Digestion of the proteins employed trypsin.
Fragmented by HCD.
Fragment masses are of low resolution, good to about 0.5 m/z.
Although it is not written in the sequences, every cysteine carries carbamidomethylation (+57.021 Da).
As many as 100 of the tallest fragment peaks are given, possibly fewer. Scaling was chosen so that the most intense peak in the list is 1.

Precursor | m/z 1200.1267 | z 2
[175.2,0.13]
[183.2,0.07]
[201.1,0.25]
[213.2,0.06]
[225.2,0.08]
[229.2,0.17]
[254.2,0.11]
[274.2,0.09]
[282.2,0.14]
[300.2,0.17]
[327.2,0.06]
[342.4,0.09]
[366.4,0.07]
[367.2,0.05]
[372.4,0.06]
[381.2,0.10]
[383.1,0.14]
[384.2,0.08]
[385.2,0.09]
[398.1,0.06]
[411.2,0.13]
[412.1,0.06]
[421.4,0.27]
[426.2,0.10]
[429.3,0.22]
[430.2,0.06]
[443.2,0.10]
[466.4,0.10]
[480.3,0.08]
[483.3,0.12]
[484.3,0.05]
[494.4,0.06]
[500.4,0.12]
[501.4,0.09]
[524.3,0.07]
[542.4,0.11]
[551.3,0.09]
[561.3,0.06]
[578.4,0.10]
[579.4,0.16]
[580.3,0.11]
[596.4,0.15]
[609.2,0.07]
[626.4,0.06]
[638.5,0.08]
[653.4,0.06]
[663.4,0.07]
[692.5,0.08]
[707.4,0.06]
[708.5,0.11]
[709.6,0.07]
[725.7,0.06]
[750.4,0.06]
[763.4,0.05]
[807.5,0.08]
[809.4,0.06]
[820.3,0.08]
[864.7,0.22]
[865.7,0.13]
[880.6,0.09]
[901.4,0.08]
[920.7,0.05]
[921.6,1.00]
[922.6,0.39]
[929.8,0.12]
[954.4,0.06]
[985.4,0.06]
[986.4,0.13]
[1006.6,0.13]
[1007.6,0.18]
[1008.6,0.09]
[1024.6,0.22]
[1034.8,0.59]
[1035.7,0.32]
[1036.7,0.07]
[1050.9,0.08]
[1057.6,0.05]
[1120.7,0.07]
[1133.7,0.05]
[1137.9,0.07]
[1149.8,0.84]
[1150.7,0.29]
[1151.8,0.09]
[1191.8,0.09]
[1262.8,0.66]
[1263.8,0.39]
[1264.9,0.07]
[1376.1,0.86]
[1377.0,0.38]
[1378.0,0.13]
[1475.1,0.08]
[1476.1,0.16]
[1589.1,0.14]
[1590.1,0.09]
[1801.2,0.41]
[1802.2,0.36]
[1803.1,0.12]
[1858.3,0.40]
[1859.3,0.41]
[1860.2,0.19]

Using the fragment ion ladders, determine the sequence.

The precursor at m/z 1200.1267 with charge 2+ has a neutral mass of 2398.239 Da.

y ions read from the C-terminal end; the starting point is water plus a proton (19.018):
y1 175.2: +156.2 = R
y2 274.2: +99.0 = V
y3 421.4: +147.2 = F
y5 663.4: +242.0 = a gap consistent with E + L/I, or K/Q + N
y6 750.4: +87.0 = S
y7 807.5: +57.1 = G
y8 864.7: +57.2 = G
y9 921.6: +56.9 = G
y10 1034.8: +113.2 = L/I
y11 1149.8: +115.0 = D
y12 1262.8: +113.0 = L/I
y13 1376.1: +113.3 = L/I
y14 1475.1: +99.0 = V
y15 1589.1: +114.0 = N
y17 1801.2: +212.1 = a gap consistent with D + P, or L/I + V
y18 1858.3: +57.1 = G
Going from the last y ion to the whole peptide (MH+): 540.9 = a gap, not read here

b series, N-terminal end first, starting from the mass of a proton (1.007):
b2 201.1: +200.1 = a gap consistent with A + E, or L/I + S, or T + V
b3 300.2: +99.1 = V
b4 429.3: +129.1 = E
b5 542.4: +113.1 = L/I
b ion 1024.6: +482.2 = a gap, not read here
b ion 1137.9: +113.3 = L/I

Partial sequence: (200.1 Da)VELG(212.1 Da)NVLLDLGGGS(242.0 Da)FVR. Each L may be isoleucine.

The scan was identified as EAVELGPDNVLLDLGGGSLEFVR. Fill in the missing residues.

The gap of 200.1 is EA, calculated 200.080.
The gap of 212.1 is PD, calculated 212.080.
The gap of 242.0 is LE, calculated 242.127.
Its calculated mass is 2398.238 Da, and the precursor gives 2398.239.

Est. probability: 99%
Peak labels: 175.2 (y1), 183.2 (b2-H2O), 201.1 (b2), 274.2 (y2), 282.2 (b3-H2O), 300.2 (b3), 411.2 (b4-H2O), 421.4 (y3), 429.3 (b4), 430.2 (b4 isotope), 524.3 (b5-H2O), 542.4 (b5), 663.4 (y5), 750.4 (y6), 807.5 (y7), 864.7 (y8), 865.7 (y8 isotope), 901.4 (y17^2), 920.7 (y18-H2O^2), 921.6 (y9), 922.6 (y9 isotope), 929.8 (y18^2), 986.4 (y19^2), 1006.6 (b10-H2O), 1007.6 (b10-NH3), 1008.6 (b10-NH3 isotope), 1024.6 (b10), 1034.8 (y10), 1035.7 (y10 isotope), 1050.9 (y20^2), 1120.7 (b11-NH3), 1137.9 (b11), 1149.8 (y11), 1150.7 (y11 isotope), 1262.8 (y12), 1263.8 (y12 isotope), 1376.1 (y13), 1377.0 (y13 isotope), 1475.1 (y14), 1589.1 (y15), 1590.1 (y15 isotope), 1801.2 (y17), 1802.2 (y17 isotope), 1858.3 (y18), 1859.3 (y18 isotope)